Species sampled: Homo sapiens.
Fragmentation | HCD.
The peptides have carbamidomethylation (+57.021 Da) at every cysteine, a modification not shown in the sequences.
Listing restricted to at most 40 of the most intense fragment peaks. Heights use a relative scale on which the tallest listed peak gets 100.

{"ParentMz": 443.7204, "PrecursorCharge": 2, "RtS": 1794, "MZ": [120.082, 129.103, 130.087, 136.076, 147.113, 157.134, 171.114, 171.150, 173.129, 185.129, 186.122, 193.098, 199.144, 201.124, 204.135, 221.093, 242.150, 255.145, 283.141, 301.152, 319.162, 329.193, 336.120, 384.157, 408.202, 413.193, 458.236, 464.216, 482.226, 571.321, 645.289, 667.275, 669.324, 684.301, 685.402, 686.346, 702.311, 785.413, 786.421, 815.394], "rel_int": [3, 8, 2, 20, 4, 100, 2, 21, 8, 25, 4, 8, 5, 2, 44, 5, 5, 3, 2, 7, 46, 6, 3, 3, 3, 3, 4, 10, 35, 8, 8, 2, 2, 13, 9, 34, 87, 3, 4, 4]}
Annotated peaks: y1-H2O = 129.103, y1-NH3 = 130.087, Y immonium = 136.076, y1 = 147.113, a2 = 157.134, internal LG = 171.114, b2 = 185.129, y2-H2O = 186.122, internal GY-CO = 193.098, y2 = 204.135, internal GY = 221.093, b3 = 242.150, y3-H2O = 301.152, y3 = 319.162, internal YN[+0.9840]G = 336.120, internal GYY = 384.157, y7²⁺ = 408.202, y4-H2O = 464.216, y4 = 482.226, y5 = 645.289, y6 = 702.311, y7 = 815.394
Possible sequences:
  ALGYYN[+0.9840]GK: secure
Modifications: deamidation on N6
Theoretical neutral mass: 885.4232 Da
Source protein: ADP-ribosylhydrolase ARH1 (ADPRH, P54922)
Neutral mass: 885.426 Da